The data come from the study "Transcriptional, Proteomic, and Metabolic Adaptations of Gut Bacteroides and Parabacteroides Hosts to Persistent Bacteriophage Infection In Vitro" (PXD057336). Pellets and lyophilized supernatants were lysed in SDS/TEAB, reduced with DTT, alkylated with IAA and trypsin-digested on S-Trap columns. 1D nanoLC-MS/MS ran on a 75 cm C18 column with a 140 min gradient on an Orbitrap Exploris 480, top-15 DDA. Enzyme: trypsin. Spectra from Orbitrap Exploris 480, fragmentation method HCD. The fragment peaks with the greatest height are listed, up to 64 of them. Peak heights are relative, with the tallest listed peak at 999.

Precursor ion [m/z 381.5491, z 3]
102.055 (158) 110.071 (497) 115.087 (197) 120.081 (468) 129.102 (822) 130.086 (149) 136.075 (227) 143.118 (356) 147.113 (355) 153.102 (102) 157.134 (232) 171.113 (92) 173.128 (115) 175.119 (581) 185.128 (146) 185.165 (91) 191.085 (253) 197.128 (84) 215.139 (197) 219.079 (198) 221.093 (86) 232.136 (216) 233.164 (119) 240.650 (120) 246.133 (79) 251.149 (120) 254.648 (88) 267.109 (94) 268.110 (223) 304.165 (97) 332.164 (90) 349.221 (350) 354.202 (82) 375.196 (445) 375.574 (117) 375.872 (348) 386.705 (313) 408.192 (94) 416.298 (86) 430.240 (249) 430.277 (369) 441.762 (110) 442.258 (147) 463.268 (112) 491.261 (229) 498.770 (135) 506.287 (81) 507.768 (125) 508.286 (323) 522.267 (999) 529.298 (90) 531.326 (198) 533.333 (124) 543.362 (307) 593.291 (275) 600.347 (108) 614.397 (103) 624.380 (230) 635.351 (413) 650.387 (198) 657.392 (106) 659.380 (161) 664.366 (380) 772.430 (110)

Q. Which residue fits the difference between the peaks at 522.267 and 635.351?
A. Gap 113.084: leucine or isoleucine (L/I), residue mass 113.084.

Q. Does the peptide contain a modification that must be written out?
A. The answer is no.

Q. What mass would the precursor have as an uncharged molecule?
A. Take the m/z, subtract 1.00728, multiply what remains by 3, and you get 1141.625 Da.

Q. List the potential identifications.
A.
1. KEIHLFAER (confidence 99%)

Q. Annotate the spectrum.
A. y1 175.119, y2 304.165, y3 375.196, y4 522.267, y5 635.351, y6(2+) 386.705, y8(2+) 507.768, b4 508.286, b4(2+) 254.648, y8-18(2+) 498.770, b3-17 354.202, b4-17 491.261, b4-17(2+) 246.133, precursor-17(3+) 375.872, immonium E 102.055, immonium H 110.071, immonium F 120.081
Looks chimeric with: M[+15.9949]AIAIAR, 2+, precursor 381.22. Ions: b2 219.079, b3 332.164, y4 430.277, y5 543.362, y6 614.397